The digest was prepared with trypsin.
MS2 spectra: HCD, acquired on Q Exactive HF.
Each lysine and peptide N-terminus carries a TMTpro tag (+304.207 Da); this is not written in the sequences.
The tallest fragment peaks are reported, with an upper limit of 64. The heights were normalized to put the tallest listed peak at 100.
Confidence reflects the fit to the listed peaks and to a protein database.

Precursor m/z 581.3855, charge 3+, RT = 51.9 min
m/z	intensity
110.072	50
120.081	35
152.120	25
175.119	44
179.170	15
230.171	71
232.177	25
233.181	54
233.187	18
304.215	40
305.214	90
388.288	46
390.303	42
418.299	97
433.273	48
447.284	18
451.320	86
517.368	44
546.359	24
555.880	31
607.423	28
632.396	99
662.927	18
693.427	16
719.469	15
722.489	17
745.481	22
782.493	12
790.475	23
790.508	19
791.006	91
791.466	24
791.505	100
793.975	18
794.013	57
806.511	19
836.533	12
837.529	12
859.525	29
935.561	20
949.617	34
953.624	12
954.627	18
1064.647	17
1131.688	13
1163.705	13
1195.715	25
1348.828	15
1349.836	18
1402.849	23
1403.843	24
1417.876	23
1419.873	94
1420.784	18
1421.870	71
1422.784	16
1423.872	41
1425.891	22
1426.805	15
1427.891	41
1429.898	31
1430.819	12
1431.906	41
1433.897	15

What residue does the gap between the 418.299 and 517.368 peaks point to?
The gap comes to 99.069. The residue that fits is valine (V), residue mass 99.068.

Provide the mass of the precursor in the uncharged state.
The calculation (m/z − 1.00728) × 3 returns 1741.135 Da.

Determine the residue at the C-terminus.
Lysine (K).

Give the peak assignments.
451.320: y1 +K, 555.880: y4 2+ +LNK, 662.927: y6 2+ +VD, 418.299: b1 +L, 517.368: b2 +V, 632.396: b3 +D, 745.481: b4 +L, 859.525: b5 +N, 390.303: a1, 305.214: intact tag

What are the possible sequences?
#1 LVDLNKK (prob. 99%)

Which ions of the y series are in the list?
y1, y4 and y6.

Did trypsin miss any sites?
After K6; 1 in total.

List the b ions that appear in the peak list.
b1, b2, b3, b4 and b5.

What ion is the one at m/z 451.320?
m/z 451.320 is y1: the last residue (K), charge 1+.